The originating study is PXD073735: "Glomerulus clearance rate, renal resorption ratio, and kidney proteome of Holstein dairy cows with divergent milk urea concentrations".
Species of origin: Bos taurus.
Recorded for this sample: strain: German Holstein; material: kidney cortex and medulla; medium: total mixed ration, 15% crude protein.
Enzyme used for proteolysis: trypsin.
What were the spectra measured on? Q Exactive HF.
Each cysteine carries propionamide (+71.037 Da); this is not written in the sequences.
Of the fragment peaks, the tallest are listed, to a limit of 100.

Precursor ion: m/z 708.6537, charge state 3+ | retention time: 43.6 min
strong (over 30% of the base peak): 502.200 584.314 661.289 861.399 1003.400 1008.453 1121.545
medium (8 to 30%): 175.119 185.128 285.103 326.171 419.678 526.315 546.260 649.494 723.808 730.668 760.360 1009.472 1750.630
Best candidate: M(+15.99)HSPQTSAM(+15.99)LFTVDNEAGR [fairly high, 90%]
Molecular formula: C87H138N26O32S2 | Calculated monoisotopic mass: 2122.9412 Da | Error: -0.9 ppm | Backbone bonds with an ion: 7 of 18 | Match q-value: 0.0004 | From protein: Alanine--tRNA ligase (AARS1, A0AAA9T5V4) | Taxon: Bos taurus | Order not fixed by the main ion series: M1-H2, S3-M9, L10-F11, N15-G18
What each peak is: 861.399 is y8, 661.289 is y6, 1121.545 is y10, 502.200 is b9++, 1003.400 is b9, 546.260 is y5, 760.360 is y7, 419.678 is b8-H2O++, 285.103 is b2, 175.119 is y1